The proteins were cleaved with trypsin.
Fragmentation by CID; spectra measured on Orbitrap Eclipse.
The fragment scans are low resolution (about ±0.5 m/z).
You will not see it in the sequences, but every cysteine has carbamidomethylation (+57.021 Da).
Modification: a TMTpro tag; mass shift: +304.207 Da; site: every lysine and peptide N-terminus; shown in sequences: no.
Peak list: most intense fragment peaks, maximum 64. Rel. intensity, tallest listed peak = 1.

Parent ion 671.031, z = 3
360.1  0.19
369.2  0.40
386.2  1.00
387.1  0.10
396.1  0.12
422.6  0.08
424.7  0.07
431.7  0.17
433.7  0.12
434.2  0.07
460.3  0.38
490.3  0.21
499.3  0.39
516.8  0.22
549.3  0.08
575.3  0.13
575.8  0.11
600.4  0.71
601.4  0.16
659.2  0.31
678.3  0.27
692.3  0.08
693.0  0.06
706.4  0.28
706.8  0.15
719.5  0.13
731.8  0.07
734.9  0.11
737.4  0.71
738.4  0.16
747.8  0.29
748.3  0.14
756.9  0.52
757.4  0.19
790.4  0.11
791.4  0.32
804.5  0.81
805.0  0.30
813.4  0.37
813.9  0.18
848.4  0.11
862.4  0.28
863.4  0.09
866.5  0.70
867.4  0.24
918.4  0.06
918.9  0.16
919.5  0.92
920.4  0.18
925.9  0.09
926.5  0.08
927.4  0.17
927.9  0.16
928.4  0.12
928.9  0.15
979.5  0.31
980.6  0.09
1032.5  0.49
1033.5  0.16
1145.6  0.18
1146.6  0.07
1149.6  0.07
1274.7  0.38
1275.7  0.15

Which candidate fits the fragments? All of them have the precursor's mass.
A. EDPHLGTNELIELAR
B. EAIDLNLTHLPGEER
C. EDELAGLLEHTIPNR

The answer is C.

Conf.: 99%
Assigned peaks:
ion	m/z
y3	386.2
y4	499.3
y5	600.4
y6	737.4
y7	866.5
y7++	433.7
y8	979.5
y8++	490.3
y10	1149.6
y10++	575.3
y13++	731.8
b1	434.2
b2	549.3
b3	678.3
b4	791.4
b5	862.4
b6	919.5
b7	1032.5
b7++	516.8
b8	1145.6
b9	1274.7
b10++	706.4
b11++	756.9
b12++	813.4
b14++	918.9
y7-H2O	848.4
y7-H2O++	424.7
b11-H2O++	747.8
b12-H2O++	804.5
y3 iso1	387.1
y5 iso1	601.4
y6 iso1	738.4
b5 iso1	863.4
y7 iso1	867.4
b6 iso1	920.4
y8 iso1	980.6
b7 iso1	1033.5
b8 iso1	1146.6
b9 iso1	1275.7